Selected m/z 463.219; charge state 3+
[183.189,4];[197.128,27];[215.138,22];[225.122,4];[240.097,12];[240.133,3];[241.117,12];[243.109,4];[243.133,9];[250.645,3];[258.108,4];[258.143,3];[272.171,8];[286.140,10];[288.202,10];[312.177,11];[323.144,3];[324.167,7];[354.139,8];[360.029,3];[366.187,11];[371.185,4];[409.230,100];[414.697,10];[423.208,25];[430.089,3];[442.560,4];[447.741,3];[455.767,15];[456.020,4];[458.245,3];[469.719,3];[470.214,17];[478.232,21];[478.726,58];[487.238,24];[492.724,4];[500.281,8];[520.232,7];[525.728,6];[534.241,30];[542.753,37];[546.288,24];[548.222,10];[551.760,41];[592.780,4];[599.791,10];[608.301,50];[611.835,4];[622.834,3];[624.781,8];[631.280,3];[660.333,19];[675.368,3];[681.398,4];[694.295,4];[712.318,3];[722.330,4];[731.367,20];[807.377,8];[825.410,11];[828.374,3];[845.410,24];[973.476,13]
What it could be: {"[Carbamyl]-ELEQNANHPHR": "99%"}
Elemental formula: C56H86N22O20; Matched intensity: 65%; Cleavages seen: 9 of 10
Peak assignments:
[183.189,4] = ?;[197.128,27] = ?;[215.138,22] = internal-LE-CO;[225.122,4] = internal-LE-H2O;[240.097,12] = internal-EQ-H2O;[240.133,3] = ?;[241.117,12] = ?;[243.109,4] = internal-QN;[243.133,9] = internal-LE;[250.645,3] = ?;[258.108,4] = internal-EQ;[258.143,3] = a2;[272.171,8] = ?;[286.140,10] = b2;[288.202,10] = ?;[312.177,11] = y2;[323.144,3] = internal-ANH;[324.167,7] = ?;[354.139,8] = ?;[360.029,3] = ?;[366.187,11] = y6++;[371.185,4] = ?;[409.230,100] = y3;[414.697,10] = y7-NH3++;[423.208,25] = y7++;[430.089,3] = ?;[442.560,4] = ?;[447.741,3] = ?;[455.767,15] = ?;[456.020,4] = ?;[458.245,3] = ?;[469.719,3] = ?;[470.214,17] = ?;[478.232,21] = ?;[478.726,58] = y8-NH3++;[487.238,24] = y8++;[492.724,4] = ?;[500.281,8] = ?;[520.232,7] = ?;[525.728,6] = ?;[534.241,30] = ?;[542.753,37] = y9-H2O++;[546.288,24] = y4;[548.222,10] = ?;[551.760,41] = y9++;[592.780,4] = ?;[599.791,10] = y10-NH3++;[608.301,50] = y10++;[611.835,4] = ?;[622.834,3] = ?;[624.781,8] = ?;[631.280,3] = ?;[660.333,19] = y5;[675.368,3] = ?;[681.398,4] = ?;[694.295,4] = ?;[712.318,3] = ?;[722.330,4] = ?;[731.367,20] = y6;[807.377,8] = ?;[825.410,11] = ?;[828.374,3] = ?;[845.410,24] = y7;[973.476,13] = y8

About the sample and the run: Sample origin: Homo sapiens. The protease here was trypsin. MS2 fragmentation method: HCD.